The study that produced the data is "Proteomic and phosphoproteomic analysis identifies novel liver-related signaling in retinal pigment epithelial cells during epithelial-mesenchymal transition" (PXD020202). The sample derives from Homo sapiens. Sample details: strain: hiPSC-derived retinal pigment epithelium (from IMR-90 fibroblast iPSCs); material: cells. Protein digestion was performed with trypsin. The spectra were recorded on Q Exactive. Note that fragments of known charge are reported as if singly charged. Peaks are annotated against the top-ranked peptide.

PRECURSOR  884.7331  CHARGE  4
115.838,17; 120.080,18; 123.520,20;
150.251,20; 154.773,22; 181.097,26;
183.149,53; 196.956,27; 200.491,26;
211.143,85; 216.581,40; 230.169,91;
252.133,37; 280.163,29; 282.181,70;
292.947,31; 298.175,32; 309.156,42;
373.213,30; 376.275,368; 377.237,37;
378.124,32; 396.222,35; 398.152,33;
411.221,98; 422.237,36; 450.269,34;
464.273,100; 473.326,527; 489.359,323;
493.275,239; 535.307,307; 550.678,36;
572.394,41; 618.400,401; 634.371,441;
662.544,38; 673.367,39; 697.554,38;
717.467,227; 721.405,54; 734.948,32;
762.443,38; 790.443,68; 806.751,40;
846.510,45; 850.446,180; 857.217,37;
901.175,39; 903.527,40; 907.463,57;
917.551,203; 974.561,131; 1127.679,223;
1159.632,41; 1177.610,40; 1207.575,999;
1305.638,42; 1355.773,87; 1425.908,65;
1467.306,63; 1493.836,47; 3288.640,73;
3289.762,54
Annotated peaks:
1207.575  b(10)
634.371  b(4)
618.400  y(3)
376.275  y(1)
489.359  y(2)
535.307  b(3)
493.275  int(PPGGLA)
717.467  y(4)
1127.679  y(8)
917.551  y(6)
850.446  b(6)
464.273  b(2)
411.221  int(PLAE)
230.169  intact tag
1355.773  y(10)
211.143  int(PL)
282.181  int(LAP)
907.463  b(7)
721.405  b(5)
183.149  int(PL-CO)
846.510  y(5)
309.156  int(PPGG)
252.133  int(PPG)
377.237  b(1)
422.237  int(PPGGL)
396.222  int(PGGLA)
450.269  y(6)-H2O^2
298.175  int(PTV)
280.163  int(PTV-H2O)
120.080  imm. F
Proposed peptide: (+229.16)-FSAVSEGQGDPPGGLAPTVLAPMPLAEVELK(+229.16), 0.99
Molecular formula: C154[13C]8H261N35[15N]2O48S; Precursor mass error: -0.5 ppm; Bonds covered: 16 of 30; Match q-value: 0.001; Protein match: GRIP1-associated protein 1 (GRIPAP1, Q4V328)